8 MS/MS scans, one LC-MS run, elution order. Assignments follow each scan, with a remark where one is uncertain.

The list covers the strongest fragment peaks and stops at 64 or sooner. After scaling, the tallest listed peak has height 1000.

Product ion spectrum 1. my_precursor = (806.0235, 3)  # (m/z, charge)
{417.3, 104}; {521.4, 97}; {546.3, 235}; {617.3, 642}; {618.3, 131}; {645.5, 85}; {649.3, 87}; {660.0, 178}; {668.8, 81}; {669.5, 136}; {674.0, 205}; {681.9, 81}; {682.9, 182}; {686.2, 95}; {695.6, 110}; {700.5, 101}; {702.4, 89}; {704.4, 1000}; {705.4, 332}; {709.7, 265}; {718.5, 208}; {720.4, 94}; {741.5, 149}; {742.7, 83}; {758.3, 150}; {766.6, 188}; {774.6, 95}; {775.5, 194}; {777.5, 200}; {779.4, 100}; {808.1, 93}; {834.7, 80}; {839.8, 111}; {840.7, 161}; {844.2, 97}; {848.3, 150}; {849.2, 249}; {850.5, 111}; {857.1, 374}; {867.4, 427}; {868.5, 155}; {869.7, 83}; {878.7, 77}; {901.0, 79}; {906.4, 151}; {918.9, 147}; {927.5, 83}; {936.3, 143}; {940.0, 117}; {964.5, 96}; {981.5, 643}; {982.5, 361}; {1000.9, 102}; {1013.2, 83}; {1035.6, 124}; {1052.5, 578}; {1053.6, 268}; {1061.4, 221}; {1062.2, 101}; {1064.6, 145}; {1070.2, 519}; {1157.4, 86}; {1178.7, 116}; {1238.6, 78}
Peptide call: NYN[Deamidated]KQASEQNWANYSAEQNR
Estimated confidence: 0.45
Lower-ranked matches: NYNKQ[Deamidated]ASEQNWANYSAEQNR - 0.30; N[Deamidated]YNKQASEQNWANYSAEQNR - 0.15
The doubt is over which residue is modified.
Annotated peaks under the best match:
{417.3, 104} [y3]; {521.4, 97} [b4]; {546.3, 235} [y4]; {617.3, 642} [y5]; {618.3, 131} [y5 M+1]; {645.5, 85} [?]; {649.3, 87} [b5]; {660.0, 178} [?]; {668.8, 81} [?]; {669.5, 136} [?]; {674.0, 205} [?]; {681.9, 81} [?]; {682.9, 182} [b11^2+]; {686.2, 95} [?]; {695.6, 110} [?]; {700.5, 101} [?]; {702.4, 89} [b6-H2O]; {704.4, 1000} [y6]; {705.4, 332} [y6 M+1]; {709.7, 265} [?]; {718.5, 208} [b12^2+]; {720.4, 94} [b6]; {741.5, 149} [?]; {742.7, 83} [?]; {758.3, 150} [?]; {766.6, 188} [b13-H2O^2+]; {774.6, 95} [?]; {775.5, 194} [b13^2+]; {777.5, 200} [?]; {779.4, 100} [a7]; {808.1, 93} [?]; {834.7, 80} [?]; {839.8, 111} [?]; {840.7, 161} [?]; {844.2, 97} [?]; {848.3, 150} [?]; {849.2, 249} [?]; {850.5, 111} [?]; {857.1, 374} [b14^2+]; {867.4, 427} [y7]; {868.5, 155} [y7 M+1]; {869.7, 83} [?]; {878.7, 77} [?]; {901.0, 79} [?]; {906.4, 151} [?]; {918.9, 147} [?]; {927.5, 83} [?]; {936.3, 143} [?]; {940.0, 117} [?]; {964.5, 96} [?]; {981.5, 643} [y8]; {982.5, 361} [y8 M+1]; {1000.9, 102} [?]; {1013.2, 83} [?]; {1035.6, 124} [?]; {1052.5, 578} [y9]; {1053.6, 268} [y9 M+1]; {1061.4, 221} [?]; {1062.2, 101} [?]; {1064.6, 145} [b9 or b18^2+]; {1070.2, 519} [y18^2+]; {1157.4, 86} [?]; {1178.7, 116} [?]; {1238.6, 78} [y10]

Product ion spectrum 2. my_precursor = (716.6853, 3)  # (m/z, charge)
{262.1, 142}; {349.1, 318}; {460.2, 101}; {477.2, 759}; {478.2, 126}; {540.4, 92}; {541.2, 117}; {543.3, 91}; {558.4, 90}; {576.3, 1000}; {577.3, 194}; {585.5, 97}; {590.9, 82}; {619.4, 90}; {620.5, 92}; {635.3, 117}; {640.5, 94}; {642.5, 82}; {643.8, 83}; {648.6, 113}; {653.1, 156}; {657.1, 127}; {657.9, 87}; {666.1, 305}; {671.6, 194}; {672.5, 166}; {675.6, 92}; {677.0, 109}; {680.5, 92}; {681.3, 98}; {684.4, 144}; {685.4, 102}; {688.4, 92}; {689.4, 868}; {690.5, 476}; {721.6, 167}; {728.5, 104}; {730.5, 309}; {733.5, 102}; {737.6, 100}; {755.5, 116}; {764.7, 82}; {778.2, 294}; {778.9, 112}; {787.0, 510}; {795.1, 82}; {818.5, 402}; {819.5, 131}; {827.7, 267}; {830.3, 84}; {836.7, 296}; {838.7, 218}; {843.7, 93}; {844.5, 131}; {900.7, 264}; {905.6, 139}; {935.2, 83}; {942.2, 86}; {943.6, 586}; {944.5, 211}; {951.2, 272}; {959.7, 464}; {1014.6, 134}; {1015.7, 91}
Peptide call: TEELNKEVAS[Formyl]NSELVQSSR
Estimated confidence: 0.75
Lower-ranked matches: TEELNKEVASNS[Formyl]ELVQSSR - 0.10
The doubt is over which residue is modified.
Protein's organism: Homo sapiens
Annotated peaks under the best match:
{262.1, 142} [y2]; {349.1, 318} [y3]; {460.2, 101} [y4-NH3]; {477.2, 759} [y4]; {478.2, 126} [y4 M+1]; {540.4, 92} [?]; {541.2, 117} [?]; {543.3, 91} [?]; {558.4, 90} [?]; {576.3, 1000} [y5]; {577.3, 194} [y5 M+1]; {585.5, 97} [?]; {590.9, 82} [?]; {619.4, 90} [?]; {620.5, 92} [?]; {635.3, 117} [?]; {640.5, 94} [?]; {642.5, 82} [?]; {643.8, 83} [?]; {648.6, 113} [?]; {653.1, 156} [?]; {657.1, 127} [?]; {657.9, 87} [?]; {666.1, 305} [b12^2+]; {671.6, 194} [?]; {672.5, 166} [?]; {675.6, 92} [?]; {677.0, 109} [?]; {680.5, 92} [?]; {681.3, 98} [?]; {684.4, 144} [?]; {685.4, 102} [?]; {688.4, 92} [?]; {689.4, 868} [y6]; {690.5, 476} [y6 M+1]; {721.6, 167} [?]; {728.5, 104} [?]; {730.5, 309} [b13^2+]; {733.5, 102} [?]; {737.6, 100} [?]; {755.5, 116} [?]; {764.7, 82} [?]; {778.2, 294} [?]; {778.9, 112} [?]; {787.0, 510} [b14^2+]; {795.1, 82} [?]; {818.5, 402} [y7]; {819.5, 131} [y7 M+1]; {827.7, 267} [?]; {830.3, 84} [?]; {836.7, 296} [?]; {838.7, 218} [y15^2+]; {843.7, 93} [?]; {844.5, 131} [?]; {900.7, 264} [?]; {905.6, 139} [?]; {935.2, 83} [?]; {942.2, 86} [?]; {943.6, 586} [b8 or b17^2+]; {944.5, 211} [?]; {951.2, 272} [?]; {959.7, 464} [y17^2+]; {1014.6, 134} [b9]; {1015.7, 91} [b9 M+1]

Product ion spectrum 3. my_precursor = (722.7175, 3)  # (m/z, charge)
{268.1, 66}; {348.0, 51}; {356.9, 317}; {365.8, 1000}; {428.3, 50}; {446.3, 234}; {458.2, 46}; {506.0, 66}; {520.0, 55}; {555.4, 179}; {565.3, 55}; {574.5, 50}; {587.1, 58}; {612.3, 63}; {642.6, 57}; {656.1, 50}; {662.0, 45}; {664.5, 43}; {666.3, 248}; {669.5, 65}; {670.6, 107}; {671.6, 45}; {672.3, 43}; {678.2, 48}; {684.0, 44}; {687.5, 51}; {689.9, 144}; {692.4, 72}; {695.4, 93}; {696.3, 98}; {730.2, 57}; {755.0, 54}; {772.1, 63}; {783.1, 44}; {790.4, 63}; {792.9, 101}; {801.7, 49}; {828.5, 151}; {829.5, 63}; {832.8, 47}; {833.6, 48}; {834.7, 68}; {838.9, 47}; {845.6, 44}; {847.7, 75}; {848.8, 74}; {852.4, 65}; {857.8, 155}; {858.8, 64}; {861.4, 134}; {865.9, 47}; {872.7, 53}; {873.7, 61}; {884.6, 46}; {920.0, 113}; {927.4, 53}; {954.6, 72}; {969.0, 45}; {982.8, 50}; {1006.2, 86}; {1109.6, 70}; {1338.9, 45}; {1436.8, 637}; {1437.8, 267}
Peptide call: VAAGHELQPLAIVDQRPSSR + a sodium ion in place of a proton (+21.982 Da) (site open)
Estimated confidence: 0.90
Annotated peaks:
{268.1, 66} [?]; {348.0, 51} [?]; {356.9, 317} [?]; {365.8, 1000} [y6^2+]; {428.3, 50} [y4-H2O]; {446.3, 234} [y4]; {458.2, 46} [?]; {506.0, 66} [?]; {520.0, 55} [b10^2+]; {555.4, 179} [b11^2+]; {565.3, 55} [?]; {574.5, 50} [?]; {587.1, 58} [?]; {612.3, 63} [?]; {642.6, 57} [?]; {656.1, 50} [?]; {662.0, 45} [?]; {664.5, 43} [?]; {666.3, 248} [y18^3+]; {669.5, 65} [?]; {670.6, 107} [?]; {671.6, 45} [?]; {672.3, 43} [?]; {678.2, 48} [?]; {684.0, 44} [?]; {687.5, 51} [?]; {689.9, 144} [y19^3+]; {692.4, 72} [?]; {695.4, 93} [?]; {696.3, 98} [?]; {730.2, 57} [?]; {755.0, 54} [?]; {772.1, 63} [?]; {783.1, 44} [b15^2+]; {790.4, 63} [y14^2+]; {792.9, 101} [?]; {801.7, 49} [?]; {828.5, 151} [b8]; {829.5, 63} [b8 M+1]; {832.8, 47} [?]; {833.6, 48} [?]; {834.7, 68} [?]; {838.9, 47} [?]; {845.6, 44} [y7]; {847.7, 75} [?]; {848.8, 74} [?]; {852.4, 65} [?]; {857.8, 155} [?]; {858.8, 64} [?]; {861.4, 134} [b16^2+]; {865.9, 47} [y15^2+]; {872.7, 53} [?]; {873.7, 61} [?]; {884.6, 46} [?]; {920.0, 113} [?]; {927.4, 53} [?]; {954.6, 72} [?]; {969.0, 45} [?]; {982.8, 50} [?]; {1006.2, 86} [?]; {1109.6, 70} [b11]; {1338.9, 45} [y12]; {1436.8, 637} [b14]; {1437.8, 267} [b14 M+1]

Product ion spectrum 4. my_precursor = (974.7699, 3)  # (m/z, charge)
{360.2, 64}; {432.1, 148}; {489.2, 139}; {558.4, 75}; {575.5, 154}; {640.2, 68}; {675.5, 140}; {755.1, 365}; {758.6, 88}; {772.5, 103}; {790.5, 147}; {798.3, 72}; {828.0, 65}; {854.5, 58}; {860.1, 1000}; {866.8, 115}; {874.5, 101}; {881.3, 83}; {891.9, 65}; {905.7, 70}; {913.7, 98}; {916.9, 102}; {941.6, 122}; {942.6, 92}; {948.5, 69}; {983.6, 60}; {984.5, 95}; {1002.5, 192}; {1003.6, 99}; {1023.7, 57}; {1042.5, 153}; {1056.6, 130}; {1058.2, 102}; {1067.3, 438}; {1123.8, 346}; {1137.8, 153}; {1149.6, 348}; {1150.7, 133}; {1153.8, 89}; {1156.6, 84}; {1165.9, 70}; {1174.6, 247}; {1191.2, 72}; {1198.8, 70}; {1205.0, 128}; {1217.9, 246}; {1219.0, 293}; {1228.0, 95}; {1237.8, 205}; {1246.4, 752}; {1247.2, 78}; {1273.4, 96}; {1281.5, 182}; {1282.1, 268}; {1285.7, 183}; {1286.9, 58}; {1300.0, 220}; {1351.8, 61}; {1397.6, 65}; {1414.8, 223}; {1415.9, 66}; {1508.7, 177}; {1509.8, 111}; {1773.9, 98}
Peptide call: [Formyl]-M[Oxidation]GQAGSTISNSHAQPFDFPDDSQNAKK
Estimated confidence: 0.85
Backbone bonds with an ion: 12 of 26; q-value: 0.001; Protein's organism: Mus musculus
Annotated peaks:
{360.2, 64} [?]; {432.1, 148} [b4]; {489.2, 139} [b5]; {558.4, 75} [?]; {575.5, 154} [y10^2+]; {640.2, 68} [?]; {675.5, 140} [y6]; {755.1, 365} [y13^2+]; {758.6, 88} [?]; {772.5, 103} [y7-H2O]; {790.5, 147} [y7]; {798.3, 72} [?]; {828.0, 65} [?]; {854.5, 58} [y15^2+]; {860.1, 1000} [?]; {866.8, 115} [?]; {874.5, 101} [?]; {881.3, 83} [?]; {891.9, 65} [?]; {905.7, 70} [y8]; {913.7, 98} [?]; {916.9, 102} [?]; {941.6, 122} [?]; {942.6, 92} [?]; {948.5, 69} [?]; {983.6, 60} [?]; {984.5, 95} [y9-H2O]; {1002.5, 192} [y9]; {1003.6, 99} [y9 M+1]; {1023.7, 57} [y18^2+]; {1042.5, 153} [?]; {1056.6, 130} [?]; {1058.2, 102} [b20-H2O^2+ or y19-H2O^2+]; {1067.3, 438} [y19^2+ or b20^2+]; {1123.8, 346} [y20^2+]; {1137.8, 153} [?]; {1149.6, 348} [y10]; {1150.7, 133} [y10 M+1]; {1153.8, 89} [?]; {1156.6, 84} [?]; {1165.9, 70} [?]; {1174.6, 247} [?]; {1191.2, 72} [?]; {1198.8, 70} [?]; {1205.0, 128} [?]; {1217.9, 246} [y22^2+]; {1219.0, 293} [?]; {1228.0, 95} [?]; {1237.8, 205} [?]; {1246.4, 752} [y23^2+]; {1247.2, 78} [?]; {1273.4, 96} [?]; {1281.5, 182} [y24^2+]; {1282.1, 268} [?]; {1285.7, 183} [?]; {1286.9, 58} [?]; {1300.0, 220} [?]; {1351.8, 61} [?]; {1397.6, 65} [b14-NH3]; {1414.8, 223} [b14]; {1415.9, 66} [b14 M+1]; {1508.7, 177} [y13]; {1509.8, 111} [y13 M+1]; {1773.9, 98} [b17]

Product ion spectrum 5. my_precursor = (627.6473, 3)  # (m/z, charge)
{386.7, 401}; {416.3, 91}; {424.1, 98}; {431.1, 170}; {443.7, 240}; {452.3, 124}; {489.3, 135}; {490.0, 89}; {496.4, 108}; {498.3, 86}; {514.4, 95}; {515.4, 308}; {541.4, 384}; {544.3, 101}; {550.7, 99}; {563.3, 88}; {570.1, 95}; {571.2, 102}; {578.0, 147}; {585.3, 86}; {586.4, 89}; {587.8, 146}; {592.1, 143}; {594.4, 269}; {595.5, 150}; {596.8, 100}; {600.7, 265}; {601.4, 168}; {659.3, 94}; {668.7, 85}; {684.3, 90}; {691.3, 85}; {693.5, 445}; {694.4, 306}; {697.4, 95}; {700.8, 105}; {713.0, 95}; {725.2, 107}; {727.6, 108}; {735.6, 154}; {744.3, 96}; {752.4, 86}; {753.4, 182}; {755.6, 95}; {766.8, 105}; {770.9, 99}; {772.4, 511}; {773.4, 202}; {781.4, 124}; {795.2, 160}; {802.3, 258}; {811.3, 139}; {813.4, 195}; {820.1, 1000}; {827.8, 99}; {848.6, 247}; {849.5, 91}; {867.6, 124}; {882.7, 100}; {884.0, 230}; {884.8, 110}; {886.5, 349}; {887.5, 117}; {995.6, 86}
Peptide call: LEPSGPISTINPC[Carbamidomethyl]PPC[Propionamide]K
Estimated confidence: 0.70
Annotated peaks:
{386.7, 401} [y6^2+]; {416.3, 91} [?]; {424.1, 98} [?]; {431.1, 170} [?]; {443.7, 240} [?]; {452.3, 124} [?]; {489.3, 135} [?]; {490.0, 89} [?]; {496.4, 108} [?]; {498.3, 86} [b10^2+ or y4-NH3]; {514.4, 95} [?]; {515.4, 308} [y4]; {541.4, 384} [?]; {544.3, 101} [?]; {550.7, 99} [?]; {563.3, 88} [b6-H2O]; {570.1, 95} [?]; {571.2, 102} [?]; {578.0, 147} [?]; {585.3, 86} [?]; {586.4, 89} [?]; {587.8, 146} [?]; {592.1, 143} [?]; {594.4, 269} [y10^2+]; {595.5, 150} [?]; {596.8, 100} [?]; {600.7, 265} [?]; {601.4, 168} [?]; {659.3, 94} [?]; {668.7, 85} [?]; {684.3, 90} [?]; {691.3, 85} [?]; {693.5, 445} [?]; {694.4, 306} [?]; {697.4, 95} [?]; {700.8, 105} [?]; {713.0, 95} [?]; {725.2, 107} [?]; {727.6, 108} [?]; {735.6, 154} [?]; {744.3, 96} [?]; {752.4, 86} [?]; {753.4, 182} [?]; {755.6, 95} [?]; {766.8, 105} [?]; {770.9, 99} [?]; {772.4, 511} [y6]; {773.4, 202} [y6 M+1]; {781.4, 124} [b8]; {795.2, 160} [?]; {802.3, 258} [?]; {811.3, 139} [?]; {813.4, 195} [?]; {820.1, 1000} [y15^2+]; {827.8, 99} [?]; {848.6, 247} [?]; {849.5, 91} [?]; {867.6, 124} [?]; {882.7, 100} [b9]; {884.0, 230} [?]; {884.8, 110} [?]; {886.5, 349} [y7]; {887.5, 117} [y7 M+1]; {995.6, 86} [b10]

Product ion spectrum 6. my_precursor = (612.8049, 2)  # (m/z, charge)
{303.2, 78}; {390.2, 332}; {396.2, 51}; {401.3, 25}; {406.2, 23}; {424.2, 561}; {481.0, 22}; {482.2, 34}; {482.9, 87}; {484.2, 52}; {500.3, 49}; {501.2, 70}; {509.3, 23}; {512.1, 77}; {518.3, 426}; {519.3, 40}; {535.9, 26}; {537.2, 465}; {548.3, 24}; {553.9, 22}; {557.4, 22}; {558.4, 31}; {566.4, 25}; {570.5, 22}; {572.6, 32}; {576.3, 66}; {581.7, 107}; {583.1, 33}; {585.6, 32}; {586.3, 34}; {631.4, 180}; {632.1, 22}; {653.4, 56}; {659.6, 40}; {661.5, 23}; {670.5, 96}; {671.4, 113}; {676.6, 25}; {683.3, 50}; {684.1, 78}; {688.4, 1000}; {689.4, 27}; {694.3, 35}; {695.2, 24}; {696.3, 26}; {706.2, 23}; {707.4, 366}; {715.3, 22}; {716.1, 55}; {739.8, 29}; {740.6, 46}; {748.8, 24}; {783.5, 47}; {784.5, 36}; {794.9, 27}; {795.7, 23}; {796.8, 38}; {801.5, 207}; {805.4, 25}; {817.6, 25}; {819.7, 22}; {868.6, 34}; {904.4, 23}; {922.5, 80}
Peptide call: [Formyl]-TMYLGIQSQR
Estimated confidence: 0.90
Backbone bonds with an ion: 7 of 9; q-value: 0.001
Annotated peaks:
{303.2, 78} [y2]; {390.2, 332} [y3]; {396.2, 51} [a3]; {401.3, 25} [?]; {406.2, 23} [b3-H2O]; {424.2, 561} [b3]; {481.0, 22} [?]; {482.2, 34} [?]; {482.9, 87} [y8^2+]; {484.2, 52} [?]; {500.3, 49} [y4-H2O]; {501.2, 70} [y4-NH3]; {509.3, 23} [a4]; {512.1, 77} [?]; {518.3, 426} [y4]; {519.3, 40} [?]; {535.9, 26} [?]; {537.2, 465} [b4]; {548.3, 24} [?]; {553.9, 22} [?]; {557.4, 22} [?]; {558.4, 31} [?]; {566.4, 25} [?]; {570.5, 22} [?]; {572.6, 32} [?]; {576.3, 66} [b5-H2O]; {581.7, 107} [?]; {583.1, 33} [?]; {585.6, 32} [?]; {586.3, 34} [?]; {631.4, 180} [y5]; {632.1, 22} [?]; {653.4, 56} [?]; {659.6, 40} [?]; {661.5, 23} [?]; {670.5, 96} [y6-H2O]; {671.4, 113} [y6-NH3]; {676.6, 25} [?]; {683.3, 50} [?]; {684.1, 78} [?]; {688.4, 1000} [y6]; {689.4, 27} [?]; {694.3, 35} [?]; {695.2, 24} [?]; {696.3, 26} [?]; {706.2, 23} [?]; {707.4, 366} [b6]; {715.3, 22} [?]; {716.1, 55} [?]; {739.8, 29} [?]; {740.6, 46} [?]; {748.8, 24} [?]; {783.5, 47} [y7-H2O]; {784.5, 36} [?]; {794.9, 27} [?]; {795.7, 23} [?]; {796.8, 38} [?]; {801.5, 207} [y7]; {805.4, 25} [?]; {817.6, 25} [?]; {819.7, 22} [?]; {868.6, 34} [?]; {904.4, 23} [b8-H2O]; {922.5, 80} [b8]

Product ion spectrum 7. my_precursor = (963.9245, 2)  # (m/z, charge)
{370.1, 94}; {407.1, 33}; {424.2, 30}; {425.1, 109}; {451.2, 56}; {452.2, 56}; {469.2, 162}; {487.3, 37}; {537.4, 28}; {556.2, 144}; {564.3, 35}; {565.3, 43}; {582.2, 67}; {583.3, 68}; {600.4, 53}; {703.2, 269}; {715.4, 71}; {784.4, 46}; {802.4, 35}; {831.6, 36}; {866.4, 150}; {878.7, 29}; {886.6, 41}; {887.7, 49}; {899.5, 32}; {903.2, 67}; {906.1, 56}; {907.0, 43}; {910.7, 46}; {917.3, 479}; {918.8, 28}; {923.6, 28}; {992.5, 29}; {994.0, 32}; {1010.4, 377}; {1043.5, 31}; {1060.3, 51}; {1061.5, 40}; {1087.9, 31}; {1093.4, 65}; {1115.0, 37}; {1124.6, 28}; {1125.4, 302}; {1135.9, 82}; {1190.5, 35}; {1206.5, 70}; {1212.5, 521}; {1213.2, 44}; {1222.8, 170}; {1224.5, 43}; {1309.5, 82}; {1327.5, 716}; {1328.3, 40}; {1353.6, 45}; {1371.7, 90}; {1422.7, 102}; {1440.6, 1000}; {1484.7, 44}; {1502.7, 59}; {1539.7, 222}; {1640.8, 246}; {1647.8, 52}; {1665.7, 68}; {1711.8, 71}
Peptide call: NTATVLDSDGSYFMYS[Formyl]K
Estimated confidence: 0.90
Backbone bonds with an ion: 13 of 16; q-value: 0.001
Annotated peaks:
{370.1, 94} [b4-H2O]; {407.1, 33} [y3-H2O]; {424.2, 30} [?]; {425.1, 109} [y3]; {451.2, 56} [?]; {452.2, 56} [?]; {469.2, 162} [b5-H2O]; {487.3, 37} [b5]; {537.4, 28} [?]; {556.2, 144} [y4]; {564.3, 35} [?]; {565.3, 43} [?]; {582.2, 67} [b6-H2O]; {583.3, 68} [b6-NH3]; {600.4, 53} [b6]; {703.2, 269} [y5]; {715.4, 71} [b7]; {784.4, 46} [b8-H2O]; {802.4, 35} [b8]; {831.6, 36} [?]; {866.4, 150} [y6]; {878.7, 29} [?]; {886.6, 41} [?]; {887.7, 49} [?]; {899.5, 32} [b9-H2O]; {903.2, 67} [?]; {906.1, 56} [?]; {907.0, 43} [?]; {910.7, 46} [?]; {917.3, 479} [b9]; {918.8, 28} [?]; {923.6, 28} [?]; {992.5, 29} [y8-H2O]; {994.0, 32} [?]; {1010.4, 377} [y8]; {1043.5, 31} [b11-H2O]; {1060.3, 51} [?]; {1061.5, 40} [b11]; {1087.9, 31} [?]; {1093.4, 65} [?]; {1115.0, 37} [?]; {1124.6, 28} [?]; {1125.4, 302} [y9]; {1135.9, 82} [?]; {1190.5, 35} [?]; {1206.5, 70} [b12-H2O]; {1212.5, 521} [y10]; {1213.2, 44} [?]; {1222.8, 170} [?]; {1224.5, 43} [b12]; {1309.5, 82} [y11-H2O]; {1327.5, 716} [y11]; {1328.3, 40} [?]; {1353.6, 45} [b13-H2O]; {1371.7, 90} [b13]; {1422.7, 102} [y12-H2O]; {1440.6, 1000} [y12]; {1484.7, 44} [b14-H2O]; {1502.7, 59} [b14]; {1539.7, 222} [y13]; {1640.8, 246} [y14]; {1647.8, 52} [b15-H2O]; {1665.7, 68} [b15]; {1711.8, 71} [y15]

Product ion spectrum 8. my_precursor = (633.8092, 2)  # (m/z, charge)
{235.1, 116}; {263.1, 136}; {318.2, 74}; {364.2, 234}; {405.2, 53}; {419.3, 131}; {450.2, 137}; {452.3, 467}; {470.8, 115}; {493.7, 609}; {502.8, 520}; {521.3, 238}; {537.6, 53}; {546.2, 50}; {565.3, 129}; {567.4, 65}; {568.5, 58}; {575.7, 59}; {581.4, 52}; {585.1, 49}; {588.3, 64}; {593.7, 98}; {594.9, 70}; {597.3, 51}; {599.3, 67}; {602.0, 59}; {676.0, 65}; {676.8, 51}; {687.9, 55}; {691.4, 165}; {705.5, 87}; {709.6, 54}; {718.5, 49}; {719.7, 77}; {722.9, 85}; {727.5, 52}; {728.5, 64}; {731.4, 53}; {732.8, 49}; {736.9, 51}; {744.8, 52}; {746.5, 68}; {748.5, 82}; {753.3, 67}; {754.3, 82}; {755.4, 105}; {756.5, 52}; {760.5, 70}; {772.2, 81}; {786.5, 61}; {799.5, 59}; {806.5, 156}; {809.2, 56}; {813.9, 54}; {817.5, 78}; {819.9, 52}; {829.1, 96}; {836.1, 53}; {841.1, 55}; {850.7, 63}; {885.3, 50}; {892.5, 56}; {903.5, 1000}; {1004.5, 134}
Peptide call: DFTPS[Formyl]GIAGAFR
Estimated confidence: 0.90
Backbone bonds with an ion: 6 of 11; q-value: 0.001
Annotated peaks:
{235.1, 116} [a2]; {263.1, 136} [b2]; {318.2, 74} [?]; {364.2, 234} [b3]; {405.2, 53} [?]; {419.3, 131} [?]; {450.2, 137} [y4]; {452.3, 467} [y9^2+]; {470.8, 115} [?]; {493.7, 609} [y10-H2O^2+]; {502.8, 520} [y10^2+]; {521.3, 238} [y5]; {537.6, 53} [?]; {546.2, 50} [?]; {565.3, 129} [?]; {567.4, 65} [?]; {568.5, 58} [?]; {575.7, 59} [?]; {581.4, 52} [?]; {585.1, 49} [?]; {588.3, 64} [?]; {593.7, 98} [?]; {594.9, 70} [?]; {597.3, 51} [?]; {599.3, 67} [?]; {602.0, 59} [?]; {676.0, 65} [?]; {676.8, 51} [?]; {687.9, 55} [?]; {691.4, 165} [y7]; {705.5, 87} [?]; {709.6, 54} [?]; {718.5, 49} [?]; {719.7, 77} [?]; {722.9, 85} [?]; {727.5, 52} [?]; {728.5, 64} [?]; {731.4, 53} [?]; {732.8, 49} [?]; {736.9, 51} [?]; {744.8, 52} [?]; {746.5, 68} [b7]; {748.5, 82} [?]; {753.3, 67} [?]; {754.3, 82} [?]; {755.4, 105} [?]; {756.5, 52} [?]; {760.5, 70} [?]; {772.2, 81} [?]; {786.5, 61} [?]; {799.5, 59} [?]; {806.5, 156} [y8]; {809.2, 56} [?]; {813.9, 54} [?]; {817.5, 78} [?]; {819.9, 52} [?]; {829.1, 96} [?]; {836.1, 53} [?]; {841.1, 55} [?]; {850.7, 63} [?]; {885.3, 50} [?]; {892.5, 56} [?]; {903.5, 1000} [y9]; {1004.5, 134} [y10]

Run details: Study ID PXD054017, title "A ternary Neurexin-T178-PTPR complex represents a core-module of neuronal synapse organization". Species listed for the study: Mus musculus and Rattus norvegicus. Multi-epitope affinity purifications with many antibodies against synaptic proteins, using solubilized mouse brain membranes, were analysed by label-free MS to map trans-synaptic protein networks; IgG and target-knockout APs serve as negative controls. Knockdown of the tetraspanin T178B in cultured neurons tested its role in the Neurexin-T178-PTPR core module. Experimental condition: material: brain membrane fraction; treatment: affinity purification with anti-XKR6; method: Orbitrap Elite, CID top10. Digestion enzyme: trypsin. Low-resolution MS/MS; allow 0.5 m/z on fragment masses.